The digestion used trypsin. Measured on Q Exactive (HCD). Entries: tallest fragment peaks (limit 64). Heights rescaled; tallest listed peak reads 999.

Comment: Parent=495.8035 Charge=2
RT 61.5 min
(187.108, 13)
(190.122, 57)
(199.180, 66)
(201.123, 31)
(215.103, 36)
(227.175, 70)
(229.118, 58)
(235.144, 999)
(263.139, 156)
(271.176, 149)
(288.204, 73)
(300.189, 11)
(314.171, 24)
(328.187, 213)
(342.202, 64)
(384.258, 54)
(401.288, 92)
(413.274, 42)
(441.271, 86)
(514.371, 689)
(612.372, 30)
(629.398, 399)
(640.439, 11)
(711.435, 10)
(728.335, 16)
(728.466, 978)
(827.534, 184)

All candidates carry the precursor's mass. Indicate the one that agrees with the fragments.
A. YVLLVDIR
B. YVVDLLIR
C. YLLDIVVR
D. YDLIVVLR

YVVDLLIR (B). Ion matches (b and y): 4 for A, 7 for B, 1 for C and 2 for D.

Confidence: firm
Ion assignments: 288.20 y_2; 401.29 y_3; 514.37 y_4; 629.40 y_5; 728.47 y_6; 827.53 y_7; 263.14 b_2; 271.18 y_2-NH3; 384.26 y_3-NH3; 612.37 y_5-NH3; 711.44 y_6-NH3; 235.14 a_2; 187.11 internal-VD-CO; 199.18 internal-LL-CO; 201.12 internal-DL-CO; 215.10 internal-VD; 227.18 internal-LL; 229.12 internal-DL; 314.17 internal-VVD; 328.19 internal-VDL; 342.20 internal-DLL; 441.27 internal-VDLL